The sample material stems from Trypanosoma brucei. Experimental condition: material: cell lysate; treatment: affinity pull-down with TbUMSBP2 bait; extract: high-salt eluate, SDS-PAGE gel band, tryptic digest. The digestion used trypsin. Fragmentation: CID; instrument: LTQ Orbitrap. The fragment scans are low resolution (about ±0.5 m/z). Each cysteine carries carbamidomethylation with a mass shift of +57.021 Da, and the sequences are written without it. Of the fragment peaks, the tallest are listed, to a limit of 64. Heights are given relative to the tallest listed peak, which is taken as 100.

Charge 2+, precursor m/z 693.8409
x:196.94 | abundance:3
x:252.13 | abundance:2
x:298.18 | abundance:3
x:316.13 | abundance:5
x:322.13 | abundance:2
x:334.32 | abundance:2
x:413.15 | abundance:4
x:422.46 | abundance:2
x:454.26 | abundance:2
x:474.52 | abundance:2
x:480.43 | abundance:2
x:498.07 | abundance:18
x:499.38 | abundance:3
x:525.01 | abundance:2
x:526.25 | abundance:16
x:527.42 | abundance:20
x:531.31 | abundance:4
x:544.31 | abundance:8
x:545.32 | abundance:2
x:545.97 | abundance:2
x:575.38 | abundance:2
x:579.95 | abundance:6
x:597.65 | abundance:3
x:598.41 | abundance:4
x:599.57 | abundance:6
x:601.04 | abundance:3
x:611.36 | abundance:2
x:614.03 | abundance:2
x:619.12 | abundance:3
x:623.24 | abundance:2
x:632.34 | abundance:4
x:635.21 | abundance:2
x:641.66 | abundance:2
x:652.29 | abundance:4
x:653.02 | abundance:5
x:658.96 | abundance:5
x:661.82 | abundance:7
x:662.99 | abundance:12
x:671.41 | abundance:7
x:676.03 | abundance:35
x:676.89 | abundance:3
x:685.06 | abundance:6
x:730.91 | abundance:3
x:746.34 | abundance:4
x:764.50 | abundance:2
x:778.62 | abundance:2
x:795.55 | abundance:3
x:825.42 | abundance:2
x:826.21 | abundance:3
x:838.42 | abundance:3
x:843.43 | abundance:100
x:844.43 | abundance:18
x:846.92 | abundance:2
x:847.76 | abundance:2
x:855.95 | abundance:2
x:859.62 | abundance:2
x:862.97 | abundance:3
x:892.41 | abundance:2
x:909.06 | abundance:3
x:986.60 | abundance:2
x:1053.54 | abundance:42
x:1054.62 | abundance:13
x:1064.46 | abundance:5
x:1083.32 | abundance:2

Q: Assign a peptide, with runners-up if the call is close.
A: EGM(+15.99)PLPNTGGIER
Probability correct: 0.99

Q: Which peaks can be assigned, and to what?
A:
  316.13 b3-H2O
  413.15 b4-H2O
  526.25 b5-H2O
  527.42 y10^2+
  531.31 y5
  544.31 b5
  545.32 b5 iso1
  623.24 b6-H2O
  632.34 y6
  746.34 y7
  825.42 y8-H2O
  838.42 b8-H2O
  843.43 y8
  844.43 y8 iso1
  1053.54 y10
  1054.62 y10 iso1

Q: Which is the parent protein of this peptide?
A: Chaperone protein DNAJ, putative (Tb10.70.5440, Q38C15), residues 310 to 322.

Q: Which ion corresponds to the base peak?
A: The signal at m/z 843.43 is annotated y8: the last 8 residues (PNTGGIER), charge 1+.